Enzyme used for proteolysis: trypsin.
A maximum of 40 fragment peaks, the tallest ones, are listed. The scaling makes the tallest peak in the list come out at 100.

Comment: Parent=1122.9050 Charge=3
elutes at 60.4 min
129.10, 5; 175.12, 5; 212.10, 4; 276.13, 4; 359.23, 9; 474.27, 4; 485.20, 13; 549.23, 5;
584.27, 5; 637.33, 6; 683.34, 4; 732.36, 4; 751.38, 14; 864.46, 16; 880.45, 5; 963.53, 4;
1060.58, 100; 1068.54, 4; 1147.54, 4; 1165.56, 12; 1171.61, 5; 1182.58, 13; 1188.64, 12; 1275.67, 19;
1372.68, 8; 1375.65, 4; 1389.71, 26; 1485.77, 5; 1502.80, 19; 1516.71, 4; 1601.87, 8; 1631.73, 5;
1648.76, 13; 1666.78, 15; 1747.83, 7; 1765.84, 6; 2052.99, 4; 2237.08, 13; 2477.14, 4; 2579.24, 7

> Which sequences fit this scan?
QFTLKDFSTNPNSADVVLNSQPVLNYDALR (99%)

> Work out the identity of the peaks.
175.12	y1
212.10	internal-NP
276.13	b2
474.27	y4
485.20	internal-PNSAD
584.27	internal-PNSADV
637.33	y5
751.38	y6
864.46	y7
880.45	b7
963.53	y8
1060.58	y9
1068.54	b9
1165.56	b10-NH3
1171.61	y10-NH3
1182.58	b10
1188.64	y10
1275.67	y11
1372.68	y12-NH3
1389.71	y12
1485.77	y13-NH3
1502.80	y13
1601.87	y14
1648.76	b15-H2O
1666.78	b15
1747.83	b16-H2O
1765.84	b16

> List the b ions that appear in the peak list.
b2, b7, b9, b10, b15 and b16.

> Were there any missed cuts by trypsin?
1 altogether: after K5.